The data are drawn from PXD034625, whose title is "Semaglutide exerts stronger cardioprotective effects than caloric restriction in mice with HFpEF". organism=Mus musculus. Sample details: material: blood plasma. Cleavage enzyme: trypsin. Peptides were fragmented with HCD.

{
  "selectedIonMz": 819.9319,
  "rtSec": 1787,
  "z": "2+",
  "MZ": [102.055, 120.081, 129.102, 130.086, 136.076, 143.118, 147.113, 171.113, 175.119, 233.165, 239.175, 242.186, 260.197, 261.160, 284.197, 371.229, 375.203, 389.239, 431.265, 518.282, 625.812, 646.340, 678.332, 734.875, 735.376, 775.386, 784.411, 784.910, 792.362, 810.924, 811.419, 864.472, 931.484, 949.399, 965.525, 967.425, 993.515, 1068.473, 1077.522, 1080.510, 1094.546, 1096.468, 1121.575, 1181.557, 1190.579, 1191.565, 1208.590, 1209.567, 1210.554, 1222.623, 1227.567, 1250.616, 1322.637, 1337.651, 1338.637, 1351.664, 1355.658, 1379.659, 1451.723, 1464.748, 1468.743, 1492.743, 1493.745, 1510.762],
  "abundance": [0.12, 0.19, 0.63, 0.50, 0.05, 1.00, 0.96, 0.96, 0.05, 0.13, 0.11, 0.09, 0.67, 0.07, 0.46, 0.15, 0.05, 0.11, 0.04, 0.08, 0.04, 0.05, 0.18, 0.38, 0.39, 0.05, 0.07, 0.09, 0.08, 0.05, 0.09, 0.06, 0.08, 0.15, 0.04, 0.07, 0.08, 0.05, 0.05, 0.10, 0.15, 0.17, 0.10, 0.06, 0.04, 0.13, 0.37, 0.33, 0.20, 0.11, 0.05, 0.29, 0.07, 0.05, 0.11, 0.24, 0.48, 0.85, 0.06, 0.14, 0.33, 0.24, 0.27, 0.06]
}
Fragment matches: {"102.055": "imm E", "120.081": "imm F", "129.102": "y1-H2O", "130.086": "y1-NH3", "136.076": "imm Y", "143.118": "a2", "147.113": "y1", "171.113": "b2", "233.165": "internal LF-CO", "242.186": "y2-H2O", "260.197": "y2", "261.160": "internal LF", "284.197": "b3", "371.229": "y3-H2O", "375.203": "internal LFN", "389.239": "y3", "431.265": "b4", "518.282": "y4", "625.812": "b10 2+", "646.340": "y5", "678.332": "y10 2+", "734.875": "y11 2+", "735.376": "y11 2+ isotope", "775.386": "y6", "784.411": "y12 2+", "784.910": "y12 2+ isotope", "810.924": "prec-H2O 2+", "811.419": "prec-NH3 2+", "864.472": "b7", "931.484": "y7", "965.525": "a8", "993.515": "b8", "1077.522": "y8-NH3", "1094.546": "y8", "1121.575": "b9", "1190.579": "y9-H2O", "1191.565": "y9-NH3", "1208.590": "y9", "1222.623": "a10", "1250.616": "b10", "1337.651": "y10-H2O", "1338.637": "y10-NH3", "1351.664": "a11", "1355.658": "y10", "1379.659": "b11", "1451.723": "y11-NH3", "1464.748": "a12", "1468.743": "y11", "1492.743": "b12", "1493.745": "b12 isotope"}
Putative peptide: AVLFNYREQEELK (high)
Mods: none; Formula: C74H115N19O23; Matched intensity: 88%; Cleavages seen: 12 of 12; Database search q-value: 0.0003; From protein: Complement C3 (C3, P01027); Residues the ladder does not order: none